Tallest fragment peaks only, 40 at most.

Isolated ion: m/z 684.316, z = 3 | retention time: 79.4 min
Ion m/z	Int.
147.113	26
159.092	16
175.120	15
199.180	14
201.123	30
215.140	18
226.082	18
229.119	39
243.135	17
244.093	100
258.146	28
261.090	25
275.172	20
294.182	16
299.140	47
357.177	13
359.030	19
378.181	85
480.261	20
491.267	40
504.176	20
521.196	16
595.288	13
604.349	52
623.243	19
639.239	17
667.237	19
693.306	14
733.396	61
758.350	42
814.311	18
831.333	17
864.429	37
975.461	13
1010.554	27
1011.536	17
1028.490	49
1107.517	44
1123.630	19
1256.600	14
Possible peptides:
1) YYGGNEFIDQMELLCQK, 0.99
Intensity explained: 69%
Bond coverage: 9 of 16
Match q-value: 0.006
Explained peaks:
  147.113 y1
  275.172 y2
  378.181 y3
  491.267 y4
  604.349 y5
  733.396 y6
  864.429 y7
  1107.517 y9
  831.333 b7
  258.146 y2-NH3
  975.461 y8-NH3
  667.237 b6-NH3
  814.311 b7-NH3
  299.140 a2
  201.123 ID-CO internal
  215.140 EL-CO internal
  226.082 NE-H2O internal
  229.119 ID internal
  243.135 EL internal
  244.093 NE internal
  261.090 ME internal
  357.177 IDQ internal
  504.176 DQME internal

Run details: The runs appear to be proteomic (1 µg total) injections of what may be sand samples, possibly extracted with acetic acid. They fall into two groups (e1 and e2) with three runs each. The protease used was trypsin. These are HCD spectra.